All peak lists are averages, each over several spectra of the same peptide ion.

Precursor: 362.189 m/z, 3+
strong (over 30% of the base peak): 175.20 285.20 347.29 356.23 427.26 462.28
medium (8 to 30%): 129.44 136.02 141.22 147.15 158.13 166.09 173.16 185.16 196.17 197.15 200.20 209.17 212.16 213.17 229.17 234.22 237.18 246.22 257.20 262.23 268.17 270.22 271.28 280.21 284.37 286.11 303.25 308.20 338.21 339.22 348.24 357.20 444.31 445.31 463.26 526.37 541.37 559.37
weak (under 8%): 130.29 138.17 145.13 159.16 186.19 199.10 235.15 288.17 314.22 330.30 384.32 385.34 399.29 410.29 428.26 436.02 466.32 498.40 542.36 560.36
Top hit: FHAAVPDTAR, 99%
Mods: none
Monoisotopic mass: 1083.5461 Da
Explained intensity: 58%
Backbone bonds with an ion: 8 of 9
Assignments: 175.20 y1; 246.22 y2; 347.29 y3; 462.28 y4; 559.37 y5; 280.21 y5^2; 285.20 b2; 356.23 b3; 427.26 b4; 526.37 b5; 158.13 y1-NH3; 229.17 y2-NH3; 444.31 y4-H2O; 338.21 b3-H2O; 257.20 a2; 399.29 a4; 357.20 b3 M+1; 428.26 b4 M+1; 463.26 y4 M+1; 560.36 y5 M+1

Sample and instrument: The sample material stems from Zea mays. Fragmentation method: HCD. MS2 resolution: low (0.5 m/z tolerance).